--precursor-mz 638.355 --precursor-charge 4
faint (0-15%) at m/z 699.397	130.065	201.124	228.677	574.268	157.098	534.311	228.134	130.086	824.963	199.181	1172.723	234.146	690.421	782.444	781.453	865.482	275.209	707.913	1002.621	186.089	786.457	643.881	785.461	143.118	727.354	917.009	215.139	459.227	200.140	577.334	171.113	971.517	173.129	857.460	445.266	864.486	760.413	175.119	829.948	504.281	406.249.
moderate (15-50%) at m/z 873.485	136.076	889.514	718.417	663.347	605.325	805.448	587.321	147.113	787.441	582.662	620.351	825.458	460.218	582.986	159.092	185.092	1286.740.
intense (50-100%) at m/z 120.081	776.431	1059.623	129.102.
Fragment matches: [(147.11, "y1"), (275.21, "y2"), (406.25, "y3"), (534.31, "y4"), (663.35, "y5"), (776.43, "y6"), (889.51, "y7"), (445.27, "y7++"), (1002.62, "y8"), (1059.62, "y9"), (1172.72, "y10"), (1286.74, "y11"), (643.88, "y11++"), (707.91, "y12++"), (781.45, "y13++"), (824.96, "y14++"), (873.49, "y15++"), (582.66, "y15+++"), (917.01, "y16++"), (504.28, "b4"), (605.33, "b5"), (718.42, "b6"), (805.45, "b7"), (129.10, "y1-H2O"), (130.09, "y1-NH3"), (699.40, "y12-NH3++"), (864.49, "y15-H2O++"), (587.32, "b5-H2O"), (787.44, "b7-H2O"), (971.52, "b9-H2O"), (577.33, "a5"), (690.42, "a6"), (143.12, "int LG-CO"), (157.10, "int SP-CO"), (171.11, "int LG"), (173.13, "int LS-CO"), (185.09, "int SP"), (200.14, "int NL-CO"), (201.12, "int LS"), (215.14, "int TL"), (228.13, "int NL"), (460.22, "int PSFQ"), (574.27, "int PSFQN"), (120.08, "Imm-F"), (825.46, "y14++ isotope")]
Candidate peptides:
- KLDFTLSPSFQNLGLLIEQMKK - 99%
Formula: C117H192N28O33S
Theoretical neutral mass: 2549.3927 Da
Intensity explained: 78%
Bonds covered: 18 of 21

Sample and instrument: Digestion enzyme: trypsin. The mass spectrometer used was Q Exactive HF, with HCD as the fragmentation method.